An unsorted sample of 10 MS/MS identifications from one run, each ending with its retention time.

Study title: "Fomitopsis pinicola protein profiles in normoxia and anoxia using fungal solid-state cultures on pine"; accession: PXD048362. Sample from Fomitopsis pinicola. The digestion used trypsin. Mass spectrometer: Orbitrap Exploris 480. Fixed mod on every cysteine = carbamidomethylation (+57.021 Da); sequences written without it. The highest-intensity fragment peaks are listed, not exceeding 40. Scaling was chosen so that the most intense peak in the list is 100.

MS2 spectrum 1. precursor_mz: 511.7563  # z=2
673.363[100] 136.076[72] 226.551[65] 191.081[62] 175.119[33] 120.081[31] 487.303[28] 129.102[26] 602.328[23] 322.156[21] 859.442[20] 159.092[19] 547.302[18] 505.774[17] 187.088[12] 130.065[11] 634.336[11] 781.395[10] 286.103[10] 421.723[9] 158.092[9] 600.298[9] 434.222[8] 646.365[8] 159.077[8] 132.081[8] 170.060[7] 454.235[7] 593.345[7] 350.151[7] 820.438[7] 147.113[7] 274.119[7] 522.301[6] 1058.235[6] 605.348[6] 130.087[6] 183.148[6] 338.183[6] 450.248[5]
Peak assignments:
- 175.119: y1 +R
- 487.303: y4 +LQA
- 602.328: y5 +D
- 673.363: y6 +A
- 859.442: y7 +W
- 350.151: b2 +YW
- 158.092: y1-17
- 322.156: a2
- 136.076: imm. Y
- 159.092: imm. W
Sequence: YWADLQAR
Estimated probability: 99%
Eluted at 45.9 min

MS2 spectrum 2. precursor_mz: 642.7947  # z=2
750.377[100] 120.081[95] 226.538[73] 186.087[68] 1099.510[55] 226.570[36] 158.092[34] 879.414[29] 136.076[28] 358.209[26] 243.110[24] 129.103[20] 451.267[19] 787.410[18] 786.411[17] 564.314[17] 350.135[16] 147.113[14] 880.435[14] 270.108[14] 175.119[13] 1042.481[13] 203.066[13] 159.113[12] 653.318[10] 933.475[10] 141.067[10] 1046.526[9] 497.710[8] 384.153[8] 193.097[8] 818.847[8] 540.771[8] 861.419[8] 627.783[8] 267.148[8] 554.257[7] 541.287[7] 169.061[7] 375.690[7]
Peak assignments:
- 175.119: y1 +R
- 451.267: y3 +YI
- 653.318: y5 +SD
- 750.377: y6 +P
- 375.690: y6^2
- 879.414: y7 +E
- 1042.481: y8 +Y
- 1099.510: y9 +G
- 186.087: b2 +NA
- 243.110: b3 +G
- 861.419: y7-18
- 169.061: b2-17
- 158.092: a2
- 203.066: internal SD
- 350.135: internal GYE
- 136.076: imm. Y
Sequence: NAGYEPSDYIR
Estimated probability: 99%
Eluted at 44.1 min

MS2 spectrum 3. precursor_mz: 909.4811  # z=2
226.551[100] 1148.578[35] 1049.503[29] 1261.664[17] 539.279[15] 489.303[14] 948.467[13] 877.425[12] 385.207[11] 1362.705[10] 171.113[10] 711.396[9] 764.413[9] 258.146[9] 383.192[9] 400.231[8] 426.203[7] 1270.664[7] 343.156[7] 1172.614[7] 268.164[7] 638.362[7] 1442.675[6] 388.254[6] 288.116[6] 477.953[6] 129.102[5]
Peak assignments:
- 388.254: y3 +IQK
- 489.303: y4 +T
- 877.425: y8
- 948.467: y9 +A
- 1049.503: y10 +T
- 1148.578: y11 +V
- 1261.664: y12 +I
- 1362.705: y13 +T
- 171.113: b2 +IG
- 385.207: b4 +VD
- 129.102: y1-18
- 258.146: y2-17
- 539.279: b6-18
- 288.116: internal DAT
Sequence: IGVDATIVTASDADTIQK
Estimated probability: 99%
Eluted at 62.0 min

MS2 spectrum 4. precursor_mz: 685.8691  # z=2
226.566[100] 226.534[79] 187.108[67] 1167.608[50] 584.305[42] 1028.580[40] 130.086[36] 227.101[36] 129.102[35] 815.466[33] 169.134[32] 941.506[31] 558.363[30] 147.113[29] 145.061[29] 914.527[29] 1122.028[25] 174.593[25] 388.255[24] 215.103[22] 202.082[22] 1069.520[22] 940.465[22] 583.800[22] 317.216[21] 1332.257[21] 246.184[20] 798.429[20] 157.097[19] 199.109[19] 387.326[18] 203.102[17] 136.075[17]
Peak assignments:
- 147.113: y1 +K
- 246.184: y2 +V
- 317.216: y3 +A
- 388.255: y4 +A
- 558.363: y6 +GL
- 815.466: y8 +QE
- 914.527: y9 +V
- 1028.580: y10 +N
- 215.103: b2 +DV
- 129.102: y1-18
- 130.086: y1-17
- 798.429: y8-17
- 187.108: a2
Sequence: DVQNVQEGLAAVK
Estimated probability: 99%
Eluted at 48.8 min

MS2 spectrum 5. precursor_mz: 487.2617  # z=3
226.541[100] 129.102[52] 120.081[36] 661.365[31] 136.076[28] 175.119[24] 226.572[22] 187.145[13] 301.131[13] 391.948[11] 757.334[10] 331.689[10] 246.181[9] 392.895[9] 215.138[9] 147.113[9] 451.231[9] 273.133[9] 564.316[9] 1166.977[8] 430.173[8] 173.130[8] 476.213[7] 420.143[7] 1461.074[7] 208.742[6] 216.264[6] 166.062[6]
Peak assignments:
- 175.119: y1 +R
- 451.231: y3 +FE
- 564.316: y4 +L
- 661.365: y5 +P
- 301.131: b2 +YH
- 430.173: b3 +E
- 273.133: a2
- 120.081: imm. F
- 136.076: imm. Y
Sequence: YHELQKPLFER
Estimated probability: 99%
Eluted at 27.6 min

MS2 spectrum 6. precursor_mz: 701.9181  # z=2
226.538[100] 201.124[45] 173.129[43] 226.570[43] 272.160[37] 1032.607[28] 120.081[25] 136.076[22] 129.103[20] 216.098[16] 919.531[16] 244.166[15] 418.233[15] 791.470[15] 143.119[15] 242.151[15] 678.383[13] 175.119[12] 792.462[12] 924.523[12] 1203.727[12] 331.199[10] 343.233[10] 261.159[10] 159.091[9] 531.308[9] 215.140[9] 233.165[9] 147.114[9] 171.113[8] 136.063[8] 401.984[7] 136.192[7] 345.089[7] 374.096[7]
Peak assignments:
- 147.114: y1 +K
- 244.166: y2 +P
- 331.199: y3 +S
- 418.233: y4 +S
- 531.308: y5 +L
- 678.383: y6 +F
- 791.470: y7 +L
- 919.531: y8 +Q
- 1032.607: y9 +L
- 201.124: b2 +SI
- 272.160: b3 +A
- 129.103: y1-18
- 173.129: a2
- 143.119: internal AV-28
- 171.113: internal AV
- 233.165: internal LF-28
- 242.151: internal LQ
- 261.159: internal LF
- 120.081: imm. F
Sequence: SIAVLQLFLSSPK
Estimated probability: 99%
Eluted at 98.2 min

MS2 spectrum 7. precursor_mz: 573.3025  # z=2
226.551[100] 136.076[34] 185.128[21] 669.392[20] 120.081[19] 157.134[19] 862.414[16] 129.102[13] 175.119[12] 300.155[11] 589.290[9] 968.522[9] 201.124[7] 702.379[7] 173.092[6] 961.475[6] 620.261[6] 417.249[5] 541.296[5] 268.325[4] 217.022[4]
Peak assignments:
- 175.119: y1 +R
- 417.249: y3 +IE
- 589.290: y5 +GD
- 702.379: y6 +L
- 862.414: y7 +C
- 961.475: y8 +V
- 185.128: b2 +AL
- 157.134: a2
Sequence: ALVCLGDIER
Estimated probability: 99%
Eluted at 59.9 min

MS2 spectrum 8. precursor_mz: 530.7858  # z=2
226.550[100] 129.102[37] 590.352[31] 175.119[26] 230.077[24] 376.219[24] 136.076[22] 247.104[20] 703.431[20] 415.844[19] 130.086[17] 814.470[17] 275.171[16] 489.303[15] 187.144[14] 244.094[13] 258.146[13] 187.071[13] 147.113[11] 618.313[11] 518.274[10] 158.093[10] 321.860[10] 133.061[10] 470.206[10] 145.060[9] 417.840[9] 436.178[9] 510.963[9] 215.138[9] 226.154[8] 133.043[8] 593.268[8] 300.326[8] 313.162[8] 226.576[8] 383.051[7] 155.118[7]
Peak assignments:
- 147.113: y1 +K
- 275.171: y2 +Q
- 376.219: y3 +T
- 489.303: y4 +L
- 590.352: y5 +T
- 703.431: y6 +L
- 230.077: b3 +GGD
- 129.102: y1-18
- 130.086: y1-17
- 258.146: y2-17
- 814.470: y7-17
Sequence: GGDQLTLTQK
Estimated probability: 99%
Eluted at 25.0 min

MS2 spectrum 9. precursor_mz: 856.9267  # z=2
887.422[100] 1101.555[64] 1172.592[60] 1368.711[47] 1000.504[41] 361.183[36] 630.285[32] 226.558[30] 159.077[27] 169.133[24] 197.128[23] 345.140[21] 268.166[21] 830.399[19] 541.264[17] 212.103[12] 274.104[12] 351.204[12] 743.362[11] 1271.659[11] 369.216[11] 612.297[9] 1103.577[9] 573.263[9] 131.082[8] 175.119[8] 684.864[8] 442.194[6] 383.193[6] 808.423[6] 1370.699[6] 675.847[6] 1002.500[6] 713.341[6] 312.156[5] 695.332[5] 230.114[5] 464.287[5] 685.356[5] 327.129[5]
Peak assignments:
- 175.119: y1 +R
- 361.183: y3 +GE
- 573.263: y5 +PD
- 630.285: y6 +G
- 743.362: y7 +I
- 830.399: y8 +S
- 887.422: y9 +G
- 1000.504: y10 +I
- 1101.555: y11 +T
- 1172.592: y12 +A
- 1271.659: y13 +V
- 1368.711: y14 +P
- 684.864: y14^2
- 159.077: b2 +AS
- 230.114: b3 +A
- 345.140: b4 +D
- 442.194: b5 +P
- 541.264: b6 +V
- 612.297: b7 +A
- 713.341: b8 +T
- 212.103: b3-18
- 327.129: b4-18
- 695.332: b8-18
- 808.423: b9-18
- 131.082: a2
- 685.356: a8
- 169.133: internal PV-28
- 197.128: internal PV
- 268.166: internal PVA
- 274.104: internal SAD
- 312.156: internal DPV
- 369.216: internal PVAT
- 383.193: internal ADPV
Sequence: ASADPVATIGSIGPDGER
Estimated probability: 99%
Eluted at 58.3 min

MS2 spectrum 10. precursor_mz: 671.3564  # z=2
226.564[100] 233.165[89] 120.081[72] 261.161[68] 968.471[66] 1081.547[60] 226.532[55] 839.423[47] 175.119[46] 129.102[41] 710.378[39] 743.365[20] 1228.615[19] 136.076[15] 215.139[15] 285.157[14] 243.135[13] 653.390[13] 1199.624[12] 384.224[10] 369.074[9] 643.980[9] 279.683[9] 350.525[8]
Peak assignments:
- 175.119: y1 +R
- 710.378: y6
- 839.423: y7 +E
- 968.471: y8 +E
- 1081.547: y9 +L
- 1228.615: y10 +F
- 261.161: b2 +IF
- 233.165: a2
- 215.139: internal TL
- 243.135: internal LE
- 120.081: imm. F
- 136.076: imm. Y
Sequence: IFLEEGTTLYR
Estimated probability: 99%
Eluted at 65.8 min